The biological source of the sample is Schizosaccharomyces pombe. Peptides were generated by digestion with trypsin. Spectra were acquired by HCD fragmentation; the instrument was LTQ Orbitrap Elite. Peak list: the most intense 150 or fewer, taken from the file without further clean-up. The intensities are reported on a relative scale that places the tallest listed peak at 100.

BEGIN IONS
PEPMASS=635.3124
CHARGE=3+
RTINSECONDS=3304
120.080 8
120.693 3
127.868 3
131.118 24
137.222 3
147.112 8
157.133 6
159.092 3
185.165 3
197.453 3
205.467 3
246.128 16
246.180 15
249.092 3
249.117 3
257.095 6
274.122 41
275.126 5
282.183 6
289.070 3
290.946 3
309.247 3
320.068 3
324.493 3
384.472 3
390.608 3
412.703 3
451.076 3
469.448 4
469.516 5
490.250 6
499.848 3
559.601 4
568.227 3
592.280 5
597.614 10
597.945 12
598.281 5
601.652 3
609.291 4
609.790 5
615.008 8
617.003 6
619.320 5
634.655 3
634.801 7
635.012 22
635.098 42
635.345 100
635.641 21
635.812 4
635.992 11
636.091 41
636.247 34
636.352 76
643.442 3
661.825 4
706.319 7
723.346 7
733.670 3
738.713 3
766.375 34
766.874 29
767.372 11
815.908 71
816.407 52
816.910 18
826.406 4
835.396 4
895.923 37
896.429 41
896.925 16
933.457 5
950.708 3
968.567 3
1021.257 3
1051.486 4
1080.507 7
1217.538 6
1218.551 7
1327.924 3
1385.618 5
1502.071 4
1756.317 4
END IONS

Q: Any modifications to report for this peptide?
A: The answer is yes: carbamidomethylation on C2.

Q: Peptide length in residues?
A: It has 16 residues.

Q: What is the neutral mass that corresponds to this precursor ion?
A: By the relation M = (m/z − 1.00728) × 3, M is 1902.915 Da.

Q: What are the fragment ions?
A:
- y1 +K, 147.112
- y2 +V, 246.180
- y4 +ED, 490.250
- y6 +TD, 706.319
- y8 +NL, 933.457
- y9 +F, 1080.507
- y10(2+) +H, 609.291
- y13(2+) +SNI, 766.375
- y14(2+) +V, 815.908
- y15(2+) +C[+57.0215], 895.923
- y15(3+), 597.614
- b2 +LC[+57.0215], 274.122
- b7(2+), 412.703
- a2, 246.128
- imm F, 120.080
- b2 13C, 275.126
- y15(3+) 13C, 597.945
- y15(3+) 13C2, 598.281
- y10(2+) 13C, 609.790
- y13(2+) 13C, 766.874
- y13(2+) 13C2, 767.372
- y14(2+) 13C, 816.407
- y14(2+) 13C2, 816.910
- y15(2+) 13C, 896.429
- y15(2+) 13C2, 896.925

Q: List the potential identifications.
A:
1) LC[+57.0215]VSNIHFNLTDEDVK (99%)